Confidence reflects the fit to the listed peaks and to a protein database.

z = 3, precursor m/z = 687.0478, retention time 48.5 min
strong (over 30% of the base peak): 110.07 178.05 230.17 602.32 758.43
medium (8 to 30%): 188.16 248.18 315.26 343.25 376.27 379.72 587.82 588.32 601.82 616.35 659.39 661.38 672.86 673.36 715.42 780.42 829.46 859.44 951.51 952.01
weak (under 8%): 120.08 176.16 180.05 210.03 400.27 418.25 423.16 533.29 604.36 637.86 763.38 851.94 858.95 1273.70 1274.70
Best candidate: unknown
Observed mass: 2058.122 Da

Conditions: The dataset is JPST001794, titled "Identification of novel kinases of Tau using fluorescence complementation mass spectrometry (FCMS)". The biological material was derived from Homo sapiens. Conditions of this sample: treatment: in vitro phosphorylation by ZAP70. The protease used was trypsin.